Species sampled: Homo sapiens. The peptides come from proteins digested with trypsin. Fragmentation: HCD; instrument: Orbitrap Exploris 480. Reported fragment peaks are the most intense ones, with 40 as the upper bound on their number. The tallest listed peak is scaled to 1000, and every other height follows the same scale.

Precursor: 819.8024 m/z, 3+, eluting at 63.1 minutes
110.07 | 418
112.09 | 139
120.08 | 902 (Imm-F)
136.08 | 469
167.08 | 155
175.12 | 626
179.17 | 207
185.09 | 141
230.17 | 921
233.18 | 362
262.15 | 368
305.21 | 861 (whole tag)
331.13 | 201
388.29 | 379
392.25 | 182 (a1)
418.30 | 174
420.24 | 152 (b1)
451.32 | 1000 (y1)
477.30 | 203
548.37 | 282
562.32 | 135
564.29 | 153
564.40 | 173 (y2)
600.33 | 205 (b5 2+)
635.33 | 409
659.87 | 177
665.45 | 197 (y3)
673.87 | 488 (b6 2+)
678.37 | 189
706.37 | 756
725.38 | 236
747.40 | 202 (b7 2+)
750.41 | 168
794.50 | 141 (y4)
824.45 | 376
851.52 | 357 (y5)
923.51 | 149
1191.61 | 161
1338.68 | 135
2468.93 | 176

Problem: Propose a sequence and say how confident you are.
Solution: [TMTpro]-DK[TMTpro]MESFFLGETLK[TMTpro] (firm, 99%)